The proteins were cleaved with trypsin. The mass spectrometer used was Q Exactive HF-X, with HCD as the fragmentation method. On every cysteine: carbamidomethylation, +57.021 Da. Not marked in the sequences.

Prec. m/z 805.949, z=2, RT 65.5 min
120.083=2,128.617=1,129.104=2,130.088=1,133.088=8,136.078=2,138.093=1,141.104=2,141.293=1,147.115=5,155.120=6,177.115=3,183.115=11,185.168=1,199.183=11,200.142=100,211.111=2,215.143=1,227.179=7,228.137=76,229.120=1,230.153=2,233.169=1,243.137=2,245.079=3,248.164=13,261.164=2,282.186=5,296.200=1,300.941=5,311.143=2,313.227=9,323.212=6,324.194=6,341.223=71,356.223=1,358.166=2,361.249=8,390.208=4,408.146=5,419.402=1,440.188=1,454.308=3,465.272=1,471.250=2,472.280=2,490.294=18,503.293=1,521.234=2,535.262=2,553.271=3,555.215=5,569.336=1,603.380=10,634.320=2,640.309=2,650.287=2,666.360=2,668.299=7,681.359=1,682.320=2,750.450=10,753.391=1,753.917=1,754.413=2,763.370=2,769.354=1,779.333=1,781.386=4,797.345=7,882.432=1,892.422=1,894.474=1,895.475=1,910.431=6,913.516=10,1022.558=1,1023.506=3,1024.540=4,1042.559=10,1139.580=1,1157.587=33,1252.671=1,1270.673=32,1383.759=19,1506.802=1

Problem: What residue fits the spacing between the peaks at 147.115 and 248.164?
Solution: Observed difference: 101.049. Matching residue: threonine (T). Residue mass: 101.048.

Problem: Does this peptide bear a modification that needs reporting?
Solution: The answer is no.

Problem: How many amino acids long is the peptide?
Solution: Peptide length = 13 residues.

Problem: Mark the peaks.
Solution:
120.083 → imm(F)
129.104 → y1-H2O
130.088 → y1-NH3
136.078 → imm(Y)
147.115 → y1
199.183 → int LL-CO
200.142 → a2
211.111 → b2-NH3
215.143 → int IT
227.179 → int LL
228.137 → b2
229.120 → int LD
230.153 → y2-H2O
233.169 → int FI-CO
243.137 → int IE
245.079 → int DE
248.164 → y2
261.164 → int FI
311.143 → int YF
313.227 → a3
323.212 → b3-H2O
324.194 → b3-NH3
341.223 → b3
356.223 → int IEI
358.166 → int LDE
361.249 → y3
390.208 → int FIE
408.146 → int DEY
440.188 → int EYF
454.308 → b4
471.250 → int LLDE
472.280 → y4-H2O
490.294 → y4
503.293 → int FIEI
521.234 → int LDEY
553.271 → int EYFI
555.215 → int DEYF
569.336 → b5
603.380 → y5
681.359 → b6-NH3
750.450 → y6
913.516 → y7
1024.540 → y8-H2O
1042.559 → y8
1139.580 → y9-H2O
1157.587 → y9
1252.671 → y10-H2O
1270.673 → y10
1383.759 → y11

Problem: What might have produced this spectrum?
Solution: NLLLDEYFIEITK (firm)

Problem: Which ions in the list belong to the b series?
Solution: b2, b3, b4 and b5.